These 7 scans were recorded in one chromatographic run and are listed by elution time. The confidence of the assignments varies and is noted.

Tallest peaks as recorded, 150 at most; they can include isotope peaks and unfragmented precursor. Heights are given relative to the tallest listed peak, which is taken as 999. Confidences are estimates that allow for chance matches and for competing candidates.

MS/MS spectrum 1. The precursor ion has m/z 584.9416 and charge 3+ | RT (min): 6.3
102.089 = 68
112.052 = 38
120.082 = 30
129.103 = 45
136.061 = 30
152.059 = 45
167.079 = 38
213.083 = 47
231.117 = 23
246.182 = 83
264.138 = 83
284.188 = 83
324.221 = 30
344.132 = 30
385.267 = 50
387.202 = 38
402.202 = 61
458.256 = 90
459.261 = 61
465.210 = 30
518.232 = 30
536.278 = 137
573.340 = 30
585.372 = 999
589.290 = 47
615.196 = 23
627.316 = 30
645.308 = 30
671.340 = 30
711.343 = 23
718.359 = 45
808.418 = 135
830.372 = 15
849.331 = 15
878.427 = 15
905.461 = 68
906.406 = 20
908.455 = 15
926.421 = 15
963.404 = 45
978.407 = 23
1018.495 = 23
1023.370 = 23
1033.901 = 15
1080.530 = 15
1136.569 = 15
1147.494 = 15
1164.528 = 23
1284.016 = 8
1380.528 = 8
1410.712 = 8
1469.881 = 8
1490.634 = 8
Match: KKEEFQ[+0.9840]DEEMPDVK - doubtful; else KKEEFQDEEMPDVK picked at isotope +1 - doubtful
The 1 Da shift has two readings: isotope or deamidation.
Measured neutral mass: 1751.803 Da
Annotation, taking the likeliest candidate:
- 120.082: Imm-F
- 129.103: b2++
- 246.182: y2
- 387.202: b6-H2O++
- 458.256: y4
- 518.232: b8++
- 589.290: y5
- 645.308: b5-NH3
- 830.372: y7-NH3
- 878.427: a7
- 906.406: b7
- 1147.494: b9-NH3
- 1164.528: b9

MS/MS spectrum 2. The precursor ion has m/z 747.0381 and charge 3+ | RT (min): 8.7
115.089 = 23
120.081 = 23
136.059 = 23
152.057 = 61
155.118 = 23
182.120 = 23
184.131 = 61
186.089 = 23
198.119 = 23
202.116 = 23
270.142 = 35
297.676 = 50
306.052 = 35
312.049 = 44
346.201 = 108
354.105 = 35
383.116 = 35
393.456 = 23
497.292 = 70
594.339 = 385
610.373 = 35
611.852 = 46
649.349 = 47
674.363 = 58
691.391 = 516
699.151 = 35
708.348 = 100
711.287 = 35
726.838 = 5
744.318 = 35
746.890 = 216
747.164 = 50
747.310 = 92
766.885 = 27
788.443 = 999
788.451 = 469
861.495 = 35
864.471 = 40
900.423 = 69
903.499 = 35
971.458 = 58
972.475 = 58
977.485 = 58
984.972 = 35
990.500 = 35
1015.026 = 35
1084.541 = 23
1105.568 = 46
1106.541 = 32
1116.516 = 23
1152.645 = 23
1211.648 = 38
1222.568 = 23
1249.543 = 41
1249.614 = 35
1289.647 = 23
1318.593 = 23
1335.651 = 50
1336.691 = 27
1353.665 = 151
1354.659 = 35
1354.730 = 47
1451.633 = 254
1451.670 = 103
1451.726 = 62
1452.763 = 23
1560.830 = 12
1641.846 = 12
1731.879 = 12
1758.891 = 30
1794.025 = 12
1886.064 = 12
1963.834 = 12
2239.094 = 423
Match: LS[+79.9663]SIARPTAQGSSDPPPPQPR - tentative; else LSS[+79.9663]IARPTAQGSSDPPPPQPR - tentative
Too few site-determining ions to place the modification firmly.
Measured neutral mass: 2238.092 Da
Annotation, taking the likeliest candidate:
- 186.089: int QG
- 270.142: b3-H3PO4
- 297.676: y5++
- 346.201: y6++
- 497.292: y4
- 594.339: y5
- 610.373: b6-H3PO4
- 674.363: y6-NH3
- 691.391: y6
- 708.348: b6
- 788.443: y7
- 972.475: y9-H2O
- 977.485: b9
- 990.500: y9
- 1105.568: b10
- 1249.614: b12
- 1318.593: b13-H2O
- 1353.665: b14-H3PO4
- 1354.659: b14-H3PO4 isotope
- 1451.670: b14
- 1758.891: y17
- 2239.094: precursor

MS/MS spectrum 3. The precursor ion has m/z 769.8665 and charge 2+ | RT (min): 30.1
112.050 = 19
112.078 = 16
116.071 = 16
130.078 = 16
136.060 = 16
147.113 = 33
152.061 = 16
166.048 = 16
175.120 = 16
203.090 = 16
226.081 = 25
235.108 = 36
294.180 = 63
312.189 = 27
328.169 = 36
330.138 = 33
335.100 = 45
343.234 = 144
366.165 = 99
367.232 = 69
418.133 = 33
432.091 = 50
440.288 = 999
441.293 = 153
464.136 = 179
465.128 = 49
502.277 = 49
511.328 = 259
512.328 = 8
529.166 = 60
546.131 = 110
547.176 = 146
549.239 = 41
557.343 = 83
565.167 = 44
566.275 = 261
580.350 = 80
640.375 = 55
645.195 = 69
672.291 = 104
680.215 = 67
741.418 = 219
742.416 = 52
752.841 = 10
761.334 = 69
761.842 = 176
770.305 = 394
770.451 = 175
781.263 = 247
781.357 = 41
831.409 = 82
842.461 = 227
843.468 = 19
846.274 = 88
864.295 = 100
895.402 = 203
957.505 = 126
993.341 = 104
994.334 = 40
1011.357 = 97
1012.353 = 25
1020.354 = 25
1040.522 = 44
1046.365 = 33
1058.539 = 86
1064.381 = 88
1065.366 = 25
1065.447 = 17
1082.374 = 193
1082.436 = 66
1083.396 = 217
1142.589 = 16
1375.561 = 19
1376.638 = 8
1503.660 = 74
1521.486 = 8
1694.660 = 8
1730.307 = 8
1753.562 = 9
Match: AQVT[+79.9663]TDTTEAPPVK picked at isotope +1 - fairly confident
Monoisotopic mass: 1536.7073 Da
Cleavages seen: 9 of 13
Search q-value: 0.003
Measured neutral mass: 1537.718 Da (M+1 peak)
Annotation:
- 147.113: y1
- 294.180: int PPV
- 343.234: y3
- 440.288: y4
- 441.293: y4 isotope
- 511.328: y5
- 512.328: y5 isotope
- 640.375: y6
- 741.418: y7
- 742.416: y7 isotope
- 842.461: y8
- 843.468: y8 isotope
- 957.505: y9
- 1040.522: y10-H2O
- 1058.539: y10

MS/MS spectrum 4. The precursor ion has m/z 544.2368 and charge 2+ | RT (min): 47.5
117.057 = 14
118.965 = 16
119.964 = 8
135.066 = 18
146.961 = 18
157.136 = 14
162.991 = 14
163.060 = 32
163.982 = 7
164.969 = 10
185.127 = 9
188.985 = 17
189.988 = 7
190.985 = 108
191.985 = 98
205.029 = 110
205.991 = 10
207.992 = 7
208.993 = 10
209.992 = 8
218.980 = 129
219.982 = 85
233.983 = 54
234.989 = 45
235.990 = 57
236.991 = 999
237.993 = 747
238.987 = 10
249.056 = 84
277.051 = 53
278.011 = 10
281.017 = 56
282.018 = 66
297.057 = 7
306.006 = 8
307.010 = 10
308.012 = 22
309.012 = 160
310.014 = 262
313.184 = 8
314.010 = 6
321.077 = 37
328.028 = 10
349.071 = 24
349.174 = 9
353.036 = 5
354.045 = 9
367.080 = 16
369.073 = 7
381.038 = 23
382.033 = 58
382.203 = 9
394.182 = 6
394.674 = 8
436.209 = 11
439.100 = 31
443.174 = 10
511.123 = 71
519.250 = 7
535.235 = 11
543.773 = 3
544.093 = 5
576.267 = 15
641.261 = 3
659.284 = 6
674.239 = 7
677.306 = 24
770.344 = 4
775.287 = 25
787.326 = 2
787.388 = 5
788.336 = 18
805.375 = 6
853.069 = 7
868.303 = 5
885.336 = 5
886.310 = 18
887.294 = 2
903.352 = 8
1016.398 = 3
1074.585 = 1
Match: ALQT[+79.9663]GTSSDK - doubtful; else ALQTGT[+79.9663]SSDK - doubtful; else ALQTGTSS[+79.9663]DK - doubtful; else ALQTGTS[+79.9663]SDK - doubtful
Too few site-determining ions to place the modification firmly.
Measured neutral mass: 1086.459 Da
Annotation, taking the likeliest candidate:
- 157.136: a2
- 185.127: b2
- 313.184: b3
- 349.174: y3
- 436.209: y4
- 443.174: y8-H2O++
- 519.250: y5-H2O
- 535.235: precursor-H2O++
- 576.267: y6-H2O
- 677.306: y7-H3PO4
- 775.287: y7
- 805.375: y8-H3PO4
- 885.336: y8-H2O
- 886.310: y8-NH3
- 903.352: y8

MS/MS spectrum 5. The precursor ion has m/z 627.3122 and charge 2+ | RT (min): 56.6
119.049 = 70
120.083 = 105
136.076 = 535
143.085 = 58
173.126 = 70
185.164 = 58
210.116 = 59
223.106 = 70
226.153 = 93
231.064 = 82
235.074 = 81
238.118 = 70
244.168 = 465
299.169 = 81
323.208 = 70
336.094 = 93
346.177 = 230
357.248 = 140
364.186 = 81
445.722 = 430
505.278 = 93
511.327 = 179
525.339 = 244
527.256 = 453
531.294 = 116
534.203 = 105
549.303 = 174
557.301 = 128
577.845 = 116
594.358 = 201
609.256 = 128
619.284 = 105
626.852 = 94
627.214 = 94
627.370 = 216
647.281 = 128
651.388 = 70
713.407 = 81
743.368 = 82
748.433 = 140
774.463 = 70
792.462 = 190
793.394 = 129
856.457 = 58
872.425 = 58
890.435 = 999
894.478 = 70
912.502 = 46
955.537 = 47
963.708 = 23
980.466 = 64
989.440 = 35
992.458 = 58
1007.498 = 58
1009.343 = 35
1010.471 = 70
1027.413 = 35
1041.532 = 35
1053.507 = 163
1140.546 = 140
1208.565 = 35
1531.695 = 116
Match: LSYPTS[+79.9663]PALPK - confident
Monoisotopic mass: 1252.6105 Da
Cleavages seen: 7 of 10
Measured neutral mass: 1252.610 Da
Annotation:
- 136.076: Imm-Y
- 173.126: a2
- 226.153: y2-H2O
- 244.168: y2
- 336.094: int S[+79.9663]PA
- 346.177: b3-H2O
- 357.248: y3
- 364.186: b3
- 445.722: y8++
- 525.339: y5
- 527.256: y9++
- 594.358: y6-H3PO4
- 647.281: int PTS[+79.9663]PAL
- 792.462: y8-H3PO4
- 793.394: y7
- 872.425: y8-H2O
- 890.435: y8
- 912.502: b9-H3PO4
- 955.537: y9-H3PO4
- 992.458: b9-H2O
- 1010.471: b9
- 1053.507: y9
- 1140.546: y10

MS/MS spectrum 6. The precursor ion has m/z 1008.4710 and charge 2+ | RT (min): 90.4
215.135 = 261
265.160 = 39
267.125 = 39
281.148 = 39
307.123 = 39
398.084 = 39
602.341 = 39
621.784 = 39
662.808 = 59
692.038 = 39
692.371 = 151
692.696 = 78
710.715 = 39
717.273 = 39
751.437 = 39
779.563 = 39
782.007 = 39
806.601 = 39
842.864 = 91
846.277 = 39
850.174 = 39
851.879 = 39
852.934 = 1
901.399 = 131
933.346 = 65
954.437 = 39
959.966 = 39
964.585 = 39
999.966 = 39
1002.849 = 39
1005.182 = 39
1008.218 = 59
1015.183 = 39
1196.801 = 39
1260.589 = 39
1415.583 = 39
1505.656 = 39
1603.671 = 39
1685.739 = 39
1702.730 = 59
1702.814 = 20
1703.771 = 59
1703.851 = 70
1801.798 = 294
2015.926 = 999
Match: S[+79.9663]PHSVEESPQSLGSTVVPV - tentative; else SPHSVEES[+79.9663]PQSLGSTVVPV - doubtful; else SPHS[+79.9663]VEESPQSLGSTVVPV - doubtful
Too few site-determining ions to place the modification firmly.
Measured neutral mass: 2014.927 Da
Annotation, taking the likeliest candidate:
- 717.273: b6
- 842.864: b16-H2O++
- 851.879: b16++
- 901.399: b17++
- 933.346: b8
- 999.966: precursor-NH3++
- 1260.589: b12-H3PO4
- 1415.583: b13
- 1603.671: b15
- 1685.739: b16-NH3
- 1702.730: b16
- 1703.851: b17-H3PO4
- 1801.798: b17
- 2015.926: precursor

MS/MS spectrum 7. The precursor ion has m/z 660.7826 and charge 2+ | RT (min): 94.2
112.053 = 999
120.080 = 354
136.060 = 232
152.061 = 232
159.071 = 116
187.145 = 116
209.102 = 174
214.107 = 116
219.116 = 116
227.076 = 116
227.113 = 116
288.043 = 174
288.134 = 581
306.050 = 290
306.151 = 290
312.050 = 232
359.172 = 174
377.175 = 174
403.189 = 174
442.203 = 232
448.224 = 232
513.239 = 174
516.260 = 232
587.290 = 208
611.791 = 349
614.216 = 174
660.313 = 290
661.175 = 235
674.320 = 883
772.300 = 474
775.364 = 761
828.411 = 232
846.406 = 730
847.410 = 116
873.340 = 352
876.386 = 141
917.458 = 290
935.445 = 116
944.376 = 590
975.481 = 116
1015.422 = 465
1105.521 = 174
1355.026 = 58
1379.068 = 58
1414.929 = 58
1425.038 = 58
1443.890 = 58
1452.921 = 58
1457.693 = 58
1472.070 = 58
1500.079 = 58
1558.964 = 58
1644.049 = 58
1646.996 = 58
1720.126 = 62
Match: ASFAATSANSAS[+79.9663]R - tentative; else ASFAATSANS[+79.9663]ASR - tentative
Too few site-determining ions to place the modification firmly.
Measured neutral mass: 1319.551 Da
Annotation, taking the likeliest candidate:
- 120.080: Imm-F
- 288.134: b3-H2O
- 306.151: b3
- 359.172: b4-H2O
- 377.175: b4
- 448.224: b5
- 516.260: y5-H3PO4
- 587.290: y6-H3PO4
- 611.791: precursor-H3PO4++
- 674.320: y7-H3PO4
- 772.300: y7
- 775.364: y8-H3PO4
- 846.406: y9-H3PO4
- 847.410: y9-H3PO4 isotope
- 873.340: y8
- 917.458: y10-H3PO4
- 944.376: y9
- 1015.422: y10

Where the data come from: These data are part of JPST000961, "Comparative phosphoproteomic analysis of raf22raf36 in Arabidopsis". The sample was obtained from Arabidopsis thaliana. Digested with trypsin. Spectra were acquired on TripleTOF 5600.